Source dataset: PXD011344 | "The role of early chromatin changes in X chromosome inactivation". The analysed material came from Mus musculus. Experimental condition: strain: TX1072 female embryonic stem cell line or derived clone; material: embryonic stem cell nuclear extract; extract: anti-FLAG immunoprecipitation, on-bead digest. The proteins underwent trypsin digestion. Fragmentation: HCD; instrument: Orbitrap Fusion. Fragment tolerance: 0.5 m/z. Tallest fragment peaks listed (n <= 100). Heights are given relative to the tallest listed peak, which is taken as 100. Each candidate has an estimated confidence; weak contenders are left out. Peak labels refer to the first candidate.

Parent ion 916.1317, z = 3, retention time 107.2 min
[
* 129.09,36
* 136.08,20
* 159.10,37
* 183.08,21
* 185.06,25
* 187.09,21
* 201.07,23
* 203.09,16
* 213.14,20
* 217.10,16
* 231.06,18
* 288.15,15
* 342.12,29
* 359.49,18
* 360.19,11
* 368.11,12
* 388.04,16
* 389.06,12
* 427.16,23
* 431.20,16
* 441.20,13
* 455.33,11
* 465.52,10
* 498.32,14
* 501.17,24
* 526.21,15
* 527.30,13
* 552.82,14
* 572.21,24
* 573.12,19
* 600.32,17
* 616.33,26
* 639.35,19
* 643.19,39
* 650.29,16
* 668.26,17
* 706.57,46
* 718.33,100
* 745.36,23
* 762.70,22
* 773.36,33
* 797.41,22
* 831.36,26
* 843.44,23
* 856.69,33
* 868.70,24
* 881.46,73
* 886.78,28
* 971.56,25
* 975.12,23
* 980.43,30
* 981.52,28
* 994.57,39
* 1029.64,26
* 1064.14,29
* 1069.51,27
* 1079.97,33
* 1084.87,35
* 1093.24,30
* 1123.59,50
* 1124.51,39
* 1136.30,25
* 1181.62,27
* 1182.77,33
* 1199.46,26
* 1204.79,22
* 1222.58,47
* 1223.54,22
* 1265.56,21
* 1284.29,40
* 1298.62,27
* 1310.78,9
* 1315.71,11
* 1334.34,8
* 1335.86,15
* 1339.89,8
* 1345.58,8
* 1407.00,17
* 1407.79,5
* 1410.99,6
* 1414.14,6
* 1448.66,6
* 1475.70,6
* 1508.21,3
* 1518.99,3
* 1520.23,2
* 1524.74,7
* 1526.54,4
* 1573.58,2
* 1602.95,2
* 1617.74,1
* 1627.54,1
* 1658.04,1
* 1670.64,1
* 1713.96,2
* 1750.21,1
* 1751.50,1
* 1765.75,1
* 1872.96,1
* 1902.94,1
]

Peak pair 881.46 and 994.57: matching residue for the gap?
The gap amounts to 113.11; the matching residue is leucine or isoleucine (L/I) at residue mass 113.08.

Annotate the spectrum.
718.33	y6
881.46	y7
441.20	y7^2+
994.57	y8
1123.59	y9
1335.86	y11
1448.66	y12
231.06	b2
431.20	b4
773.36	b8
1199.46	b12
600.32	b12^2+
1298.62	b13
650.29	b13^2+
706.57	b14^2+
1524.74	b15
213.14	b2-H2O
203.09	a2
745.36	a8
1222.58	y10 or b23^2+
136.08	imm(Y)
1124.51	y9 M+1

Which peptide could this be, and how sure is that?
MVAEEGGVPAEEVILVELYPNGFQR
Probability correct: 0.98

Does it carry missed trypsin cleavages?
Missed sites: 0.

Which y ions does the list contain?
y6, y7, y8, y9, y11 and y12.

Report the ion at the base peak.
m/z 718.33 = y6; the last 6 residues (PNGFQR), charge 1+.

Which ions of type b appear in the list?
b2, b4, b8, b12, b13, b14 and b15.